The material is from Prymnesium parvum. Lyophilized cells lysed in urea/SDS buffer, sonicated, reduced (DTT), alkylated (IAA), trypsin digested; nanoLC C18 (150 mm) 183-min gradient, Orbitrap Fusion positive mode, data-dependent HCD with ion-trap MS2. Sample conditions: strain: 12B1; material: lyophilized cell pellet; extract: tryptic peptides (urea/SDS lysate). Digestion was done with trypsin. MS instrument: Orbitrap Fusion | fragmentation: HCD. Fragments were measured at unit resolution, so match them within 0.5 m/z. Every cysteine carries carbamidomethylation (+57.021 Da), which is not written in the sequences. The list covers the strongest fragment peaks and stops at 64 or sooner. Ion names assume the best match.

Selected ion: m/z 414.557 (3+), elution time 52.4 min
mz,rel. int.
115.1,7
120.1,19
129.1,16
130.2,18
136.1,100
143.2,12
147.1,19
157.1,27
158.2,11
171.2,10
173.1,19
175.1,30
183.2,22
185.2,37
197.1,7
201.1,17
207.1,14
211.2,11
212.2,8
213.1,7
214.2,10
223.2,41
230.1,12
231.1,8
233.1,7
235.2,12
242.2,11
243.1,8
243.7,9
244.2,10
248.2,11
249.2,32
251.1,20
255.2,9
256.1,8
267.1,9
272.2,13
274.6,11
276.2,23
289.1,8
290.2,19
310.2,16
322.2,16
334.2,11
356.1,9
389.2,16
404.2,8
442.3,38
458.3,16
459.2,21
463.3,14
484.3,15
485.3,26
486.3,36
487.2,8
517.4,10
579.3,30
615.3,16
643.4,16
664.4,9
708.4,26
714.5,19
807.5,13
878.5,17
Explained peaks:
- y1, 175.1
- y2, 272.2
- y4, 442.3
- y5, 579.3
- y5^2, 290.2
- y6, 708.4
- y7, 807.5
- y7^2, 404.2
- y8, 878.5
- b2, 201.1
- y1-H2O, 157.1
- y2-NH3, 255.2
- b2-H2O, 183.2
- a2, 173.1
- Imm-Y, 136.1
Ranking: {"LSYAVEHGLPR": "99%"}
Chemical formula: C56H88N16O16 | Intensity explained: 35% | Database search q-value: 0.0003 | Source protein: CDP-diacylglycerol--inositol 3-phosphatidyltransferase (AB1Y20_011481, A0AB34IJX2) | Protein positions: 162-172 | Precursor neutral mass: 1240.649 Da